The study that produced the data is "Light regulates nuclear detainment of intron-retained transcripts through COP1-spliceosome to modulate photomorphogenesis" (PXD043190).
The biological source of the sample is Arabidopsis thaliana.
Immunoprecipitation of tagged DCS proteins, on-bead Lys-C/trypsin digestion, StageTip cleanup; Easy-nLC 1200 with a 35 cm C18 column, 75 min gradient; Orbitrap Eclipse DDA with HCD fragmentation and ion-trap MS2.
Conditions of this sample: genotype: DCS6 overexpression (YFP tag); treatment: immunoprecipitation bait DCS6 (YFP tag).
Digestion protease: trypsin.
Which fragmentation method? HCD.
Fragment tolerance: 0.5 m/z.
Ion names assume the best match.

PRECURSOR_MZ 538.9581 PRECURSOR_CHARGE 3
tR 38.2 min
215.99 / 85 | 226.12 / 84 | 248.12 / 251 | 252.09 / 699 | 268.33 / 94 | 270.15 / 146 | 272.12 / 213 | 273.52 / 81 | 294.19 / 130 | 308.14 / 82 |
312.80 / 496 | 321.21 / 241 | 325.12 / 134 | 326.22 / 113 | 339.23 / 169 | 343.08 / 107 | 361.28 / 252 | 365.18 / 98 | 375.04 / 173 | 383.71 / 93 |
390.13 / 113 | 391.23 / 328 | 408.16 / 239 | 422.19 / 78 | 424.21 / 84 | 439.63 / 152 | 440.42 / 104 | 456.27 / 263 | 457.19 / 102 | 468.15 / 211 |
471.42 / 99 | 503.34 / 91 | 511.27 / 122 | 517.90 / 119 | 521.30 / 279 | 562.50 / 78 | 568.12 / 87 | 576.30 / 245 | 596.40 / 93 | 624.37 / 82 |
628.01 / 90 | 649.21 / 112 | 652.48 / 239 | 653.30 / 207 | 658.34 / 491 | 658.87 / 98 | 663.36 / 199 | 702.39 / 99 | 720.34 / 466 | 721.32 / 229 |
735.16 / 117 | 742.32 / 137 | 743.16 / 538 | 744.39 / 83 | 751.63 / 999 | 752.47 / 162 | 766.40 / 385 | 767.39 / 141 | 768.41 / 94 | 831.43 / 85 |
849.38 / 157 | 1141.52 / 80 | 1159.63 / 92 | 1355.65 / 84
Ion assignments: 248.12 = y2; 272.12 = a2; 361.28 = y3; 383.71 = b6²⁺; 456.27 = b3; 457.19 = b3 M+1; 511.27 = b9-H2O²⁺; 576.30 = y5; 624.37 = a5; 628.01 = b11²⁺; 652.48 = b5; 658.34 = y12²⁺; 663.36 = y6; 702.39 = y7-H2O; 720.34 = y7; 721.32 = y7 M+1; 735.16 = b13²⁺; 751.63 = y13²⁺; 766.40 = b6; 767.39 = b6 M+1; 831.43 = y8-H2O; 849.38 = y8; 1141.52 = y11-H2O; 1159.63 = y11
ID: LWRPVNEGSSQITK
Match confidence: 0.99
PTMs: none; Formula: C71H115N21O22; Calculated mass: 1613.8526 Da; Error: -0.1 ppm; Share of listed intensity explained: 45%; Neutral mass: 1613.852 Da; Stretches of unproven order: P4-V5, S10-Q11